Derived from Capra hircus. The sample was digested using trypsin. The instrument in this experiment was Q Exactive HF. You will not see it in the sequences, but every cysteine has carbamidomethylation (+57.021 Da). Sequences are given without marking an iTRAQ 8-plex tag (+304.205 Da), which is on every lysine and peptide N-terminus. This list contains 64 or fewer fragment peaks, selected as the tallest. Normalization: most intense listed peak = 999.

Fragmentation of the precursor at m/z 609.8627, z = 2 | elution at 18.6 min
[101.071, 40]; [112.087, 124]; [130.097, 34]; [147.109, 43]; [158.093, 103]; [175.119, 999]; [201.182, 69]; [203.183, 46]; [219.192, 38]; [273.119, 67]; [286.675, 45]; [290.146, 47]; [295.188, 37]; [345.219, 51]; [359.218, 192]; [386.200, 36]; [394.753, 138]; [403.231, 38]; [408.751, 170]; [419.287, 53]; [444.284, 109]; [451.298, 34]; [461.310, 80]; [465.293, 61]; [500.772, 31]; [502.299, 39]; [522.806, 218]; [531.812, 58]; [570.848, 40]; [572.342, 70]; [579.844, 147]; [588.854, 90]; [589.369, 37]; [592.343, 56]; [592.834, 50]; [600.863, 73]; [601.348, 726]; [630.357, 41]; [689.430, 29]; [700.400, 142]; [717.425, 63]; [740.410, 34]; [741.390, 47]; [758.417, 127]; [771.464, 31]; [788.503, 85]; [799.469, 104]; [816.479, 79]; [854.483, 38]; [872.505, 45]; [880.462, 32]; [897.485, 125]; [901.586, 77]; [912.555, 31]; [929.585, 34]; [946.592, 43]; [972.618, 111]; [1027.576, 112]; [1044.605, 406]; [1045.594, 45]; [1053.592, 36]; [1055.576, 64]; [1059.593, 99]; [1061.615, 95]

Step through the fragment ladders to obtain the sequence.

The uncharged mass of the precursor at m/z 609.8627 (2+) is 1217.711 Da.

y fragments, read from the C-terminus, starting with one water and one proton (19.018):
y1 175.119: +156.101 = R
y2 290.146: +115.027 = D
y3 403.231: +113.085 = L/I
y4 502.299: +99.068 = V
y5 630.357: +128.058 = Q
y6 758.417: +128.060 = Q
The gap from the last y ion to the whole peptide (MH+) is 460.30, which corresponds to R with the terminal +304.21

Here is the b series, read from the N-terminus and starting from a proton (1.007):
b1 461.310: +460.303 = R with the terminal +304.21
b2 589.369: +128.059 = Q
b3 717.425: +128.056 = Q
b5 929.585: +212.160 = a gap that may be L/I + V (this step gives no order)
b6 1044.605: +115.020 = D
Remainder from the last b ion to MH+ minus water: 156.10 = R

The peptide that matches is RQQVLDR, with a calculated mass of 1217.715 Da. The masses do not tell L from I, so that choice is not read from the ladders.

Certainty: high, 99%
Annotated peaks:
y1 175.119
p-NH3++ 601.348
b6 1044.605
b6++ 522.806
b4++ 408.751
b3-NH3 700.400
y6 758.417
R-NH3 immonium 112.087
b6-NH3 1027.576
b4-NH3 799.469
y1-NH3 158.093
b1 461.310
a5 901.586
p-H2O++ 600.863
b2-NH3 572.342
y2-NH3 273.119
b3 717.425
b5++ 465.293
y6-NH3 741.390
y2 290.146
y5 630.357
Q immonium 101.071
y4 502.299
y3 403.231
b2 589.369
y3-NH3 386.200
b5 929.585
y6-H2O 740.410
b5-NH3 912.555
a3 689.430